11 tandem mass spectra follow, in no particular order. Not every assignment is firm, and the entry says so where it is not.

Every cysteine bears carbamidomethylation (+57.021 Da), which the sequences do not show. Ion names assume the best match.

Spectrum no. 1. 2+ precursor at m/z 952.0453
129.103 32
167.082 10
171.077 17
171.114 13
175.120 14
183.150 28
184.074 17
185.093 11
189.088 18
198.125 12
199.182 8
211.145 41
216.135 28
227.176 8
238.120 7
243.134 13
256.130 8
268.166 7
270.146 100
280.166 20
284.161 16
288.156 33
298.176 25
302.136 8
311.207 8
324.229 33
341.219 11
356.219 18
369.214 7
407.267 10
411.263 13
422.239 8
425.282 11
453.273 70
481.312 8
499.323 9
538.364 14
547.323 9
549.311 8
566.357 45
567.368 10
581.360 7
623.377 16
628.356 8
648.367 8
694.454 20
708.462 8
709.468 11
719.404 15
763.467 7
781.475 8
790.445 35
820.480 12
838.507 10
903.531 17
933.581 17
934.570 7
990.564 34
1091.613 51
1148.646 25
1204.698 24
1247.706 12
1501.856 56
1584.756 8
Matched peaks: 175.12 (y1 +R) | 547.32 (y5) | 648.37 (y6 +T) | 719.40 (y7 +A) | 790.45 (y8 +A) | 903.53 (y9 +I) | 990.56 (y10 +S) | 1091.61 (y11 +T) | 1204.70 (y12 +L) | 1501.86 (y15 +PSL) | 189.09 (b2 +TS) | 288.16 (b3 +V) | 171.08 (b2-H2O) | 270.15 (b3-H2O) | 280.17 (int. LPS-H2O) | 298.18 (int. LPS) | 411.26 (int. LPSL)
Peptide candidates: {"TSVLPSLLTSIAATSTALR picked at isotope +1": "high, 99%"}

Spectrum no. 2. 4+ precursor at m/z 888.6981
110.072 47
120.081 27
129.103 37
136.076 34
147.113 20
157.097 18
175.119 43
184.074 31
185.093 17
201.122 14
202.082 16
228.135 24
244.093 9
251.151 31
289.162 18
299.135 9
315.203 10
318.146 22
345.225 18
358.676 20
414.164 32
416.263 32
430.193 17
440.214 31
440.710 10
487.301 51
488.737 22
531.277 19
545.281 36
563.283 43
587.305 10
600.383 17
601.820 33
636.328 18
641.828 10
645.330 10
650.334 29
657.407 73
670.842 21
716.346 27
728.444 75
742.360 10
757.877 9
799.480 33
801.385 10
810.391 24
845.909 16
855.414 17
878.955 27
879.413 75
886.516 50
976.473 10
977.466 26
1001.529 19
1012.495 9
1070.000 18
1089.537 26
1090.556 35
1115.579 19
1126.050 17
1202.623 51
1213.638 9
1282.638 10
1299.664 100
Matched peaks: 175.12 (y1 +R) | 345.23 (y3 +GL) | 416.26 (y4 +A) | 487.30 (y5 +A) | 600.38 (y6 +L) | 657.41 (y7 +G) | 728.44 (y8 +A) | 799.48 (y9 +A) | 886.52 (y10 +S) | 1001.53 (y11 +D) | 1115.58 (y12 +N) | 1299.66 (y14 +PS) | 650.33 (y14++) | 251.15 (b2 +HL) | 587.31 (b5 +AQH) | 716.35 (b6 +E) | 358.68 (b6++) | 879.41 (b7 +Y) | 440.21 (b7++) | 976.47 (b8 +P) | 488.74 (b8++) | 1089.54 (b9 +L) | 545.28 (b9++) | 1202.62 (b10 +L) | 601.82 (b10++) | 645.33 (b11++ +S) | 1126.05 (b21++) | 1282.64 (y14-NH3) | 641.83 (y14-NH3++) | 636.33 (b11-H2O++) | 810.39 (b15-H2O++) | 845.91 (b16-H2O++) | 157.10 (int. PS-CO) | 185.09 (int. PS) | 201.12 (int. LS) | 202.08 (int. SN) | 228.14 (int. NL) | 299.14 (int. PSN) | 414.16 (int. PSND) | 430.19 (int. SNLD) | 110.07 (imm H) | 136.08 (imm Y)
Peptide candidates: {"HLAQHEYPLLSSSSSASNLDLPSNDSAAGLAAGLR picked at isotope +2": "low, 55%", "HLAQHEYPLLSSSSSASN(deam)LDLPSNDSAAGLAAGLR picked at isotope +1": "low, 40%"}

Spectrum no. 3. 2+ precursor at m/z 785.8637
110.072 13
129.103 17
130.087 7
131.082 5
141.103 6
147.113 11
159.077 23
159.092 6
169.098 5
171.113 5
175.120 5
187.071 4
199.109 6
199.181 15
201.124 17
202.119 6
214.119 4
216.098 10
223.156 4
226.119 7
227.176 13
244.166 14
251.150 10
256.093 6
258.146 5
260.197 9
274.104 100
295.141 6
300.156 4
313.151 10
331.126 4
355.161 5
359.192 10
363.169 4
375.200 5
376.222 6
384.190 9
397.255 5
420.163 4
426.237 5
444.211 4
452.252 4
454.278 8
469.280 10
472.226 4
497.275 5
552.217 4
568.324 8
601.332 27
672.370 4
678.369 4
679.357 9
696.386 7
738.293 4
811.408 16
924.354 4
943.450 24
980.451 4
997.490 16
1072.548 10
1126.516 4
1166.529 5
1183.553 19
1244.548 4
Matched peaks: 147.11 (y1 +K) | 260.20 (y2 +L) | 397.26 (y3 +H) | 454.28 (y4 +G) | 568.32 (y5 +N) | 696.39 (y6 +Q) | 811.41 (y7 +D) | 997.49 (y8 +W) | 1183.55 (y10 +GE) | 159.08 (b2 +TG) | 274.10 (b3 +D) | 444.21 (b5 +IG) | 129.10 (y1-H2O) | 130.09 (y1-NH3) | 679.36 (y6-NH3) | 980.45 (y8-NH3) | 1166.53 (y10-NH3) | 256.09 (b3-H2O) | 131.08 (a2) | 171.11 (int. IG) | 187.07 (int. GE) | 223.16 (int. HL-CO) | 251.15 (int. HL) | 300.16 (int. IGE) | 110.07 (imm H) | 159.09 (imm W)
Peptide candidates: {"TGDIGEWDQNGHLK picked at isotope +1": "high, 99%"}

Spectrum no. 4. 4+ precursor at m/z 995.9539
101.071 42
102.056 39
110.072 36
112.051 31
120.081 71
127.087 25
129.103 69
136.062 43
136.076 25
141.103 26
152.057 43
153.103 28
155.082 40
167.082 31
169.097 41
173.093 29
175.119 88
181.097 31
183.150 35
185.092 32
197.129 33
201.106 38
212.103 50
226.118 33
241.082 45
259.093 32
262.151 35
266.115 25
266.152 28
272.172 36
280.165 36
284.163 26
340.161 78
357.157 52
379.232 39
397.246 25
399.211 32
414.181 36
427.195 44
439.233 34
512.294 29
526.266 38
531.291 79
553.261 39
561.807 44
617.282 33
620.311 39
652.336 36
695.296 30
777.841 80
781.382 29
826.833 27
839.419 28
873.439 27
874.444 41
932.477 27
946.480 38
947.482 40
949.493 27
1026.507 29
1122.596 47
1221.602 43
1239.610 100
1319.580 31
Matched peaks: 175.12 (y1 +R) | 262.15 (y2 +S) | 531.29 (y5 +PTA) | 266.15 (y5++) | 1239.61 (y12) | 620.31 (y12++) | 839.42 (y16++) | 932.48 (y18++ +VS) | 1026.51 (y20++ +GM) | 197.13 (b2 +VP) | 284.16 (b3 +S) | 397.25 (b4 +L) | 1221.60 (y12-H2O) | 379.23 (b4-H2O) | 340.16 (int. PNQ) | 414.18 (int. GPMQ) | 427.20 (int. SPNQ) | 439.23 (int. PNQV) | 101.07 (imm Q) | 102.06 (imm E) | 110.07 (imm H)
Peptide candidates: {"VPSLPPT(ph)Q(deam)EVEEEGPMQGMVSPNQVPASHQTSPTASR": "very low, 30%", "VPSLPPT(ph)QEVEEEGPMQ(deam)GMVSPNQVPASHQTSPTASR": "very low, 25%", "VPSLPPT(ph)QEVEEEGPMQGMVSPNQVPASHQTSPTASR picked at isotope +1": "very low, 20%", "VPSLPPTQEVEEEGPMQGMVS(ph)PNQVPASHQTSPTASR picked at isotope +1": "very low, 10%"}

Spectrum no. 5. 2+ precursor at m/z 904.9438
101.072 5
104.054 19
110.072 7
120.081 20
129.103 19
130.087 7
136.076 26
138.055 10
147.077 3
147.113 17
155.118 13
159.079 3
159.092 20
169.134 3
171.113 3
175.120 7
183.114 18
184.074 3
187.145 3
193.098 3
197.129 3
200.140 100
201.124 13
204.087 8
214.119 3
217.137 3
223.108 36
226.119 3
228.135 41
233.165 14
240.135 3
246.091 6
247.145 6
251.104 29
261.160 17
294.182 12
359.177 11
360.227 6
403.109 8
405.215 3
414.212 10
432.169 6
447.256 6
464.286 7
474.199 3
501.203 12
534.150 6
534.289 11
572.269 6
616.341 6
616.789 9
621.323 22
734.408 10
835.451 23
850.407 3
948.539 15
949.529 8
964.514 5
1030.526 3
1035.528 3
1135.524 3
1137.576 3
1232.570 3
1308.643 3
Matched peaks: 147.11 (y1 +K) | 360.23 (y3 +NV) | 447.26 (y4 +S) | 534.29 (y5 +S) | 621.32 (y6 +S) | 734.41 (y7 +L) | 835.45 (y8 +T) | 948.54 (y9 +I) | 228.14 (b2 +NL) | 359.18 (b3 +M) | 474.20 (b4 +D) | 129.10 (y1-H2O) | 130.09 (y1-NH3) | 200.14 (a2) | 183.11 (int. LS-H2O) | 201.12 (int. LS) | 214.12 (int. NV) | 403.11 (int. DDGD) | 104.05 (imm M)
Peptide candidates: {"NLMDDGDVITLSSSNVK picked at isotope +1": "high, 99%"}

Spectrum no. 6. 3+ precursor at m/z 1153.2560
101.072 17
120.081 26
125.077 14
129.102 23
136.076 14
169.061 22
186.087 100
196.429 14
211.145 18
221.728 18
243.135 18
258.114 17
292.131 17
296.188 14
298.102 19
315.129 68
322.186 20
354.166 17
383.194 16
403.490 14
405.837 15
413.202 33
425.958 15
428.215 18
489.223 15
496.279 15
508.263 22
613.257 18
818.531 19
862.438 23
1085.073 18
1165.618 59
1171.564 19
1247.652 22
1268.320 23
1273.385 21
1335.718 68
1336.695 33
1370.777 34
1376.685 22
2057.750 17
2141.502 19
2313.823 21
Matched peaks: 322.19 (y2 +FR) | 508.26 (y3 +W) | 1165.62 (y10) | 1335.72 (y12 +GI) | 186.09 (b2 +GQ) | 315.13 (b3 +E) | 428.22 (b4 +L) | 169.06 (b2-NH3) | 298.10 (b3-NH3) | 211.15 (int. PI) | 243.14 (int. EL) | 292.13 (int. YAG) | 413.20 (int. PISD) | 101.07 (imm Q) | 120.08 (imm F) | 136.08 (imm Y)
Peptide candidates: {"GQELLYAGMPISDVFKEEIGIGGVMSLLWFR picked at isotope +2": "low, 60%"}

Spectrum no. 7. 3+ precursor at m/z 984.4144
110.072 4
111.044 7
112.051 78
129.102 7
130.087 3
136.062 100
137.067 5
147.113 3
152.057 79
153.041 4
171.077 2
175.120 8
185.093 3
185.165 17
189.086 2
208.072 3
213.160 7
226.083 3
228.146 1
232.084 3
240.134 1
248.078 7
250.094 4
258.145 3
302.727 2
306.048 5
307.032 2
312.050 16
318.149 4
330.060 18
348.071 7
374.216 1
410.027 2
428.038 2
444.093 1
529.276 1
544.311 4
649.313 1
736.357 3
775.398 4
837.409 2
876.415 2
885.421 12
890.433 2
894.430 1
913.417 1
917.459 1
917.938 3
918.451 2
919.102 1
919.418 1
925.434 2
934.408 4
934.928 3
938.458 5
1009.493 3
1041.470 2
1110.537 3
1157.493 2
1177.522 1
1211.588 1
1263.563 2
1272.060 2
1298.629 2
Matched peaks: no ion series assigned
Peptide candidates: no reliable match

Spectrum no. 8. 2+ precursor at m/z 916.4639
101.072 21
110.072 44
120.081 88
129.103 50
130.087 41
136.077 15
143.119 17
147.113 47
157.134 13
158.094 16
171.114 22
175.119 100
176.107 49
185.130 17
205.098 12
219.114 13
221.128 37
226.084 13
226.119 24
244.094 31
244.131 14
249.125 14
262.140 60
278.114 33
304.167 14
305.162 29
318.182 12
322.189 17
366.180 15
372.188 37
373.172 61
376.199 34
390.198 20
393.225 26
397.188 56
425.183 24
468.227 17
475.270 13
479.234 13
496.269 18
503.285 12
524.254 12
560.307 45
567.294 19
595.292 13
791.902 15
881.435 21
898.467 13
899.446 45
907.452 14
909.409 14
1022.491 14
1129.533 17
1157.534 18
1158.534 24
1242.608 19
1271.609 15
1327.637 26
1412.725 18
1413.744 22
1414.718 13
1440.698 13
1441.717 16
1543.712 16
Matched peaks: 147.11 (y1 +K) | 262.14 (y2 +D) | 390.20 (y3 +Q) | 503.29 (y4 +L) | 560.31 (y5 +G) | 249.13 (b2 +FT) | 1157.53 (b9) | 1327.64 (b11 +IG) | 1440.70 (b12 +L) | 129.10 (y1-H2O) | 130.09 (y1-NH3) | 244.13 (y2-H2O) | 372.19 (y3-H2O) | 373.17 (y3-NH3) | 221.13 (a2) | 318.18 (a3) | 1129.53 (a9) | 1412.73 (a12) | 101.07 (imm Q) | 120.08 (imm F) | 136.08 (imm Y) | 1158.53 (b9 M+1)
Peptide candidates: {"FTPERYESFIGLQDK picked at isotope +2": "high, 99%"}

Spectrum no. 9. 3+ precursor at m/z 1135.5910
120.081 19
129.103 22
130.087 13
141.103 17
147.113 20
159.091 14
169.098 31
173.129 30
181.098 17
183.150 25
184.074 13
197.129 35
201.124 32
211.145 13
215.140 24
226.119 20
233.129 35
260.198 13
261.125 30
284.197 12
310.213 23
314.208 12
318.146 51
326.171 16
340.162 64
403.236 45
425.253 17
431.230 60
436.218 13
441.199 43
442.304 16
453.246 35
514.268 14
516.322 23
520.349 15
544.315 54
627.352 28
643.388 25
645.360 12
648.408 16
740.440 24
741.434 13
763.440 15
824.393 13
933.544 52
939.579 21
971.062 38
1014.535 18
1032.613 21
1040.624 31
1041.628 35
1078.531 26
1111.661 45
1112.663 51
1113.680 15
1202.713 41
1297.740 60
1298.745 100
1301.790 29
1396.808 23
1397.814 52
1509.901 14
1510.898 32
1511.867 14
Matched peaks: 147.11 (y1 +K) | 260.20 (y2 +L) | 516.32 (y5 +AQG) | 645.36 (y6 +E) | 129.10 (y1-H2O) | 130.09 (y1-NH3) | 627.35 (y6-H2O) | 740.44 (y7-H2O)
Peptide candidates: {"IHMHQYASAMDYLQNSLDLKRQLEAQGLK picked at isotope +3": "low, 50%"}

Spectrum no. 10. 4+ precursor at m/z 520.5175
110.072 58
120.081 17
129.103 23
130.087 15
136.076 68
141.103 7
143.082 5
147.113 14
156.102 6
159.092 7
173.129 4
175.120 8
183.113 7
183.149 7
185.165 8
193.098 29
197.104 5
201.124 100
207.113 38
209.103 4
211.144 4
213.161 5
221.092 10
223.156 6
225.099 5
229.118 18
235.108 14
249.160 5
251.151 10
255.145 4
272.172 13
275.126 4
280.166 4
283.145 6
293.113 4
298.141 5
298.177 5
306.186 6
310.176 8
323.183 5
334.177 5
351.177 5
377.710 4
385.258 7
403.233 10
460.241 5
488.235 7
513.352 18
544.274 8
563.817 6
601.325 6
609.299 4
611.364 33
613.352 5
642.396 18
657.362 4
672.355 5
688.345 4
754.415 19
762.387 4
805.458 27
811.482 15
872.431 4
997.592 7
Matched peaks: 147.11 (y1 +K) | 310.18 (y2 +Y) | 544.27 (y4 +SF) | 657.36 (y5 +L) | 754.42 (y6 +P) | 377.71 (y6++) | 229.12 (b2 +DL) | 129.10 (y1-H2O) | 130.09 (y1-NH3) | 201.12 (a2) | 143.08 (int. AA) | 183.15 (int. PL-CO) | 197.10 (int. SH-CO) | 207.11 (int. SF-CO) | 209.10 (int. AH) | 211.14 (int. PL) | 223.16 (int. HL-CO) | 225.10 (int. SH) | 235.11 (int. SF) | 251.15 (int. HL) | 275.13 (int. HH) | 280.17 (int. PLS-H2O) | 298.18 (int. PLS) | 351.18 (int. AAAH) | 110.07 (imm H) | 120.08 (imm F) | 136.08 (imm Y)
Peptide candidates: {"DLAAAHHLAAESHPLSFYK picked at isotope +1": "fairly high, 90%"}

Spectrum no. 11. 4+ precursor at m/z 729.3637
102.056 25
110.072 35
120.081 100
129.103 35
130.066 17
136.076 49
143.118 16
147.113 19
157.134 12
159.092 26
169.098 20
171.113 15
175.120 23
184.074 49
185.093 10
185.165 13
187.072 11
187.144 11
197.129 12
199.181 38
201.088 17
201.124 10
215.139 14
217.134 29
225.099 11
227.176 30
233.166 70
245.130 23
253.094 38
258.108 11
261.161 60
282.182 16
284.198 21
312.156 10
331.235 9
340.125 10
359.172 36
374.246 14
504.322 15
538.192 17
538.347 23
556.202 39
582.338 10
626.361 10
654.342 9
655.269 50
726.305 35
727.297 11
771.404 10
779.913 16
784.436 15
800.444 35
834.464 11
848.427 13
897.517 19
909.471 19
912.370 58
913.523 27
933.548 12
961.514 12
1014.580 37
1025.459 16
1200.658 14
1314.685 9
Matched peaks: 147.11 (y1 +K) | 331.24 (y3 +AL) | 582.34 (y5 +NH) | 800.44 (y7 +AF) | 913.52 (y8 +L) | 1014.58 (y9 +T) | 1200.66 (y10 +W) | 1314.69 (y11 +N) | 779.91 (y13++ +PF) | 253.09 (b2 +DH) | 340.13 (b3 +S) | 556.20 (b5 +SE) | 655.27 (b6 +V) | 726.31 (b7 +A) | 912.37 (b9 +EG) | 1025.46 (b10 +L) | 129.10 (y1-H2O) | 771.40 (y13-NH3++) | 538.19 (b5-H2O) | 225.10 (a2) | 143.12 (int. VA-CO) | 171.11 (int. VA) | 187.07 (int. EG) | 187.14 (int. LT-CO) | 197.13 (int. LT-H2O) | 199.18 (int. LL-CO) | 201.09 (int. AE) | 215.14 (int. LT) | 217.13 (int. PF-CO) | 227.18 (int. LL) | 245.13 (int. PF) | 258.11 (int. AEG) | 284.20 (int. GLL) | 359.17 (int. PFN) | 102.06 (imm E) | 110.07 (imm H) | 120.08 (imm F) | 159.09 (imm W)
Peptide candidates: {"DHSSEVAEGLLTDPFNWTLAFNHALK picked at isotope +2": "high, 99%"}

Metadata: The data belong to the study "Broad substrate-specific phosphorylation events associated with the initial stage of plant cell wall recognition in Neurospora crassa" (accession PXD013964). The specimen is from Neurospora crassa. Enzymatic digestion was performed using trypsin. Mass spectrometer used: Q Exactive.